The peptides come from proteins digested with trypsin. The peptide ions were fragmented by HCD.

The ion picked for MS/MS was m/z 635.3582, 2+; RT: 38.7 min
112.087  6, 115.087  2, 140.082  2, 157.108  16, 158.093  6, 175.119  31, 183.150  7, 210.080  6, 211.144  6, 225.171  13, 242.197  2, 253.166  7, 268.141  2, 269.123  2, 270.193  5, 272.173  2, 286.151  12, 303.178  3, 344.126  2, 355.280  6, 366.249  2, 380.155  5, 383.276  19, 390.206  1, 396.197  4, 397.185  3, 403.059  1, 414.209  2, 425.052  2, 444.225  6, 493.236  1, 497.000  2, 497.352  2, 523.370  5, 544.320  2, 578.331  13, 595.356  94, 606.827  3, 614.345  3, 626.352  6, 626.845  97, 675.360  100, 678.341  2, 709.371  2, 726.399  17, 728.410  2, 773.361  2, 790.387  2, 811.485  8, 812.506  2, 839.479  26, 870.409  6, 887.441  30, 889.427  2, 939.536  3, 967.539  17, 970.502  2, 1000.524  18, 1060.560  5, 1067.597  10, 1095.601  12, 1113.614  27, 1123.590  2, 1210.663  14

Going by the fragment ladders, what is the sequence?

At charge 2+, a precursor m/z of 635.3582 gives a neutral mass of 1268.702 Da.

y ladder, read from the C-terminal end, beginning with water plus a proton (19.018):
y1 175.119: +156.101 = R
y2 303.178: +128.059 = Q
y4 544.320: +241.142 = a gap that could be L/I + Q
y5 675.360: +131.040 = M
y6 790.387: +115.027 = D
y7 887.441: +97.054 = P
y8 1000.524: +113.083 = L/I
y9 1113.614: +113.090 = L/I
Delta mass, final y ion to intact peptide (MH+): 156.10 = R

b ions read from the N-terminal end; the starting point is a proton (1.007):
b2 270.193: +269.186 = a gap that could be L/I + R
b3 383.276: +113.083 = L/I
b5 595.356: +212.080 = a gap that could be D + P
b6 726.399: +131.043 = M
b7 839.479: +113.080 = L/I
b8 967.539: +128.060 = Q
b9 1095.601: +128.062 = Q
From the last b ion to the whole peptide (MH+ - H2O): 156.10 = R

Spectrum assigned to RILPDMLQQR (calc. 1268.702 Da). Telling L from I takes more than these masses.

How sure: 99%
Marked peaks:
y5: 675.360
precursor-17^2: 626.845
b5: 595.356
y1: 175.119
y7: 887.441
y9: 1113.614
b7: 839.479
b3: 383.276
y8: 1000.524
b8: 967.539
b6: 726.399
y1-18: 157.108
b5-17: 578.331
y2-17: 286.151
b9: 1095.601
a9: 1067.597
a7: 811.485
int LP-28: 183.150
b2-17: 253.166
int LP: 211.144
y7^2: 444.225
a3: 355.280
precursor-18^2: 626.352
immonium R-17: 112.087
y7-17: 870.409
y1-17: 158.093
b2: 270.193
y2: 303.178
y3-17: 414.209
b3-17: 366.249
y6: 790.387
int PDM: 344.126
y4: 544.320
a2: 242.197
y6-17: 773.361
b6-17: 709.371